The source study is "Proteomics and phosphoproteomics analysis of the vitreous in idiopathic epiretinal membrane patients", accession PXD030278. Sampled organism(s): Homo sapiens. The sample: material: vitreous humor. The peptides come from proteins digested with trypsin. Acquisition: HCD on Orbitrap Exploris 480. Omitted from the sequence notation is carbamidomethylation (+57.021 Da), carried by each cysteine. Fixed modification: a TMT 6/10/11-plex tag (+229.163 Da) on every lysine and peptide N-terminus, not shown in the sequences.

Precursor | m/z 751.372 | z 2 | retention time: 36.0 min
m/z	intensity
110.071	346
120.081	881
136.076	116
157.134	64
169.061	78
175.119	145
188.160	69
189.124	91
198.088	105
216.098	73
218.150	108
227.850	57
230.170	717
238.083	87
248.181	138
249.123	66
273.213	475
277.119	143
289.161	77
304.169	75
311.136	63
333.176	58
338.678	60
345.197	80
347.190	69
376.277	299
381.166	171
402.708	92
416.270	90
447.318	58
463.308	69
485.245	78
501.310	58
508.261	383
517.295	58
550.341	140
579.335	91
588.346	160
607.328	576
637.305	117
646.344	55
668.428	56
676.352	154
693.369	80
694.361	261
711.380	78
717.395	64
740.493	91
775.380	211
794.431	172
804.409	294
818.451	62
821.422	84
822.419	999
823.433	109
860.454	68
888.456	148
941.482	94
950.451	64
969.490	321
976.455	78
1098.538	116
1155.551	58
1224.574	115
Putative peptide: DYVSQFEGSALG - 0.99
Modifications: only the fixed ones; Chemical formula: C64[13C]4H101N14[15N]O23; Matched intensity: 54%; Species: Homo sapiens; Order not shown by the fragments: S9-A10, L11-G12
Ions assigned:
110.071	346	unknown
120.081	881	imm. F
136.076	116	imm. Y
157.134	64	unknown
169.061	78	unknown
175.119	145	unknown
188.160	69	unknown
189.124	91	y2
198.088	105	internal-SQ-H2O
216.098	73	internal-SQ
218.150	108	unknown
227.850	57	unknown
230.170	717	whole tag
238.083	87	unknown
248.181	138	unknown
249.123	66	internal-FE-CO
273.213	475	unknown
277.119	143	internal-FE
289.161	77	unknown
304.169	75	unknown
311.136	63	unknown
333.176	58	unknown
338.678	60	unknown
345.197	80	b1
347.190	69	y4
376.277	299	unknown
381.166	171	unknown
402.708	92	unknown
416.270	90	unknown
447.318	58	unknown
463.308	69	unknown
485.245	78	unknown
501.310	58	unknown
508.261	383	b2
517.295	58	unknown
550.341	140	unknown
579.335	91	a3
588.346	160	unknown
607.328	576	b3
637.305	117	unknown
646.344	55	unknown
668.428	56	unknown
676.352	154	b4-H2O
693.369	80	unknown
694.361	261	b4
711.380	78	unknown
717.395	64	unknown
740.493	91	unknown
775.380	211	unknown
794.431	172	unknown
804.409	294	b5-H2O
818.451	62	unknown
821.422	84	unknown
822.419	999	b5
823.433	109	unknown
860.454	68	unknown
888.456	148	unknown
941.482	94	unknown
950.451	64	unknown
969.490	321	b6
976.455	78	unknown
1098.538	116	b7
1155.551	58	b8
1224.574	115	b9-H2O